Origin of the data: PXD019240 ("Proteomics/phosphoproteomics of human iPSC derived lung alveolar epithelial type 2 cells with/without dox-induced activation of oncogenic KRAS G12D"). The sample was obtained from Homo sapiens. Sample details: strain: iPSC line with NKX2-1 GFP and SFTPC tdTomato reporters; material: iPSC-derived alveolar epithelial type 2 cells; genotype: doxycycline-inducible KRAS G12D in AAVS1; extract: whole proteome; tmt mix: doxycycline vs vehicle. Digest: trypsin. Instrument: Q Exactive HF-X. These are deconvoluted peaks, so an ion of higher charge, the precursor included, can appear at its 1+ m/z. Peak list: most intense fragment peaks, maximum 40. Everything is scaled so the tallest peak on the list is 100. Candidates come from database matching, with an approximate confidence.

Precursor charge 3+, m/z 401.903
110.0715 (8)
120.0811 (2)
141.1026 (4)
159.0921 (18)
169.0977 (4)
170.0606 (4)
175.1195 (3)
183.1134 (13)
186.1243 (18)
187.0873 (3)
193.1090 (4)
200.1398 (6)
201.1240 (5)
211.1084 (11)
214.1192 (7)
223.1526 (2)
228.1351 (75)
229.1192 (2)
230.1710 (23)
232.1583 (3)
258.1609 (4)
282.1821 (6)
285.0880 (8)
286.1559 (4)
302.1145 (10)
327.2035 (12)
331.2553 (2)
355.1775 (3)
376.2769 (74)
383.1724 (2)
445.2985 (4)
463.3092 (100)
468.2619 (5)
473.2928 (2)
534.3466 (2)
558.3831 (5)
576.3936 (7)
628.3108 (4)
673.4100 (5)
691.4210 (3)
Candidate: LNVWDLSK(+229.16)
Probability correct: 99%
Other possibilities: -
Modified residues: a TMT 6/10/11-plex tag on K8
Formula: C53[13C]4H91N12[15N]O15
Explained intensity: 87%
Bond coverage: 6 of 7
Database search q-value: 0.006
Order not fixed by the main ion series: L1-N2
Peak assignments: 463.3092 = y2 | 228.1351 = b2 | 376.2769 = y1 | 230.1710 = cleaved tag | 186.1243 = int NV-CO | 159.0921 = imm(W) | 183.1134 = int LS-H2O | 327.2035 = b3 | 211.1084 = b2-NH3 | 302.1145 = int WD | 214.1192 = int NV | 576.3936 = y3 | 200.1398 = a2 | 201.1240 = int LS | 558.3831 = y3-H2O | 673.4100 = y4-H2O | 286.1559 = int VW | 445.2985 = y2-H2O | 258.1609 = int VW-CO | 628.3108 = b5 | 232.1583 = y2++ | 691.4210 = y4 | 229.1192 = int DL | 223.1526 = y2-H2O++